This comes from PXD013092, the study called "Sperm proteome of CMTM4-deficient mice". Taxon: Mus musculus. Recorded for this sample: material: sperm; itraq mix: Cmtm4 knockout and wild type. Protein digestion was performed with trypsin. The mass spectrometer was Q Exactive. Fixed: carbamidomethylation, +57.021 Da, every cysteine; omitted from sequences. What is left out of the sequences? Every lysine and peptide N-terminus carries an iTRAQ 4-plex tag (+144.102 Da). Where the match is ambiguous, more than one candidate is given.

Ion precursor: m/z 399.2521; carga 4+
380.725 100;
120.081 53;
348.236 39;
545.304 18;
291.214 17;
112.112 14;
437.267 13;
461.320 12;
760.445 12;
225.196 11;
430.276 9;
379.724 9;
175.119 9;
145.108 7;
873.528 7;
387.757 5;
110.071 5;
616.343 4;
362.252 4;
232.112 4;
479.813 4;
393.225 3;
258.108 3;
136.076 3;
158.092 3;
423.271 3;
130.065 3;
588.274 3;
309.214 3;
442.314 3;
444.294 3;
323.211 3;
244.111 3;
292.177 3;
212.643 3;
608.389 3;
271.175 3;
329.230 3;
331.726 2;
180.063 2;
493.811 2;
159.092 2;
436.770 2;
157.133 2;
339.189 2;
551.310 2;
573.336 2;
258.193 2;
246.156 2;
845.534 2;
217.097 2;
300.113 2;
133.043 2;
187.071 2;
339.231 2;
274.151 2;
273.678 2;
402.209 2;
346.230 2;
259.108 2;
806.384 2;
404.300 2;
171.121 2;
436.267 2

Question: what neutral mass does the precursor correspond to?
A neutral mass of 1592.979 Da follows from (m/z − 1.00728) × 4.

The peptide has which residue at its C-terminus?
The residue is lysine (K).

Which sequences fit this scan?
EKVDLLFLGK
Match confidence: confident, 99%

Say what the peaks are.
y1 (291.214), y2 (348.236), y3 (461.320), y4 (608.389), b1 (274.151), b2^2+ (273.678), b3^2+ (323.211), b4 (760.445), b4^2+ (380.725), b5 (873.528), b5^2+ (437.267), b6^2+ (493.811), y3-17 (444.294), a1 (246.156), a5 (845.534), immonium F (120.081), tag ion (145.108)

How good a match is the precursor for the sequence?
The mass error is -4.6 ppm, as the calculated m/z is 399.2540.